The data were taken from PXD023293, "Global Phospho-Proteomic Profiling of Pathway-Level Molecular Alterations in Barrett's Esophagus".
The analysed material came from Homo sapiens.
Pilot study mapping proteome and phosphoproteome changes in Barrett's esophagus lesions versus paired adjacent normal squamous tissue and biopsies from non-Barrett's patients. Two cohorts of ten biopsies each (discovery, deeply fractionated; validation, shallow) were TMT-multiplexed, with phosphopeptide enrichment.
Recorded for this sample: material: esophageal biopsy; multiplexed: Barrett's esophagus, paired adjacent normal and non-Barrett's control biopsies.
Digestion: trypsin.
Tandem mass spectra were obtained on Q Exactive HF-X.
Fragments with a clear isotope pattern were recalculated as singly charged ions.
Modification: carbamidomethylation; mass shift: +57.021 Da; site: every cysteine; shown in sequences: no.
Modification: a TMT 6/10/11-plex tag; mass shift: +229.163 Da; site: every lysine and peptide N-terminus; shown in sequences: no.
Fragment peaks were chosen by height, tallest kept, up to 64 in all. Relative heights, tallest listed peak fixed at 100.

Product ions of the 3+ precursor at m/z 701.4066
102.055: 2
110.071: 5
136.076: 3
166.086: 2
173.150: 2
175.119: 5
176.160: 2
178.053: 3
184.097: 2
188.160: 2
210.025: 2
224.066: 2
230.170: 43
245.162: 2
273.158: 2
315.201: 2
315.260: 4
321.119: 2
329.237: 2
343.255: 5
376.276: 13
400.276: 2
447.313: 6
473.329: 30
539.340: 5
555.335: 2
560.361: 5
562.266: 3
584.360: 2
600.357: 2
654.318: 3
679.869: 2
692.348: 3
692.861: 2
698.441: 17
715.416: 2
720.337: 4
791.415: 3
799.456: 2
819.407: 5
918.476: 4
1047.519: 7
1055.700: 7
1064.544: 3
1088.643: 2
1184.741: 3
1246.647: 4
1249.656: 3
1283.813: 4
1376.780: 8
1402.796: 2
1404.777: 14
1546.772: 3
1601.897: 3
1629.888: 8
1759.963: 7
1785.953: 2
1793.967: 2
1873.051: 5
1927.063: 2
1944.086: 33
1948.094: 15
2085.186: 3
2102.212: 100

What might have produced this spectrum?
LGCCVVEKPQPK
Chance of being right: 99%

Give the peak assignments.
376.276: y1+
473.329: y2+
698.441: y4+
1055.700: y5+
1184.741: y6+
1283.813: y7+
1759.963: y11+
343.255: b1+
400.276: b2+
720.337: b4+
819.407: b5+
918.476: b6+
1047.519: b7+
1404.777: b8+
1629.888: b10+
584.360: y3-NH3+
315.260: a1+
692.348: a4+
791.415: a5+
1376.780: a8+
1601.897: a10+
2102.212: precursor+
102.055: immonium E
230.170: tag ion

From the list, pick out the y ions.
y1, y2, y4, y5, y6, y7 and y11.

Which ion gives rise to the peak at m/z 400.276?
You are looking at b2+ at m/z 400.276, which corresponds to the first 2 residues (LG), charge 1+.

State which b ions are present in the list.
b1, b2, b4, b5, b6, b7, b8 and b10.

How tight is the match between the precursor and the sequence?
m/z calculated: 701.4072. Resulting error: -0.8 ppm.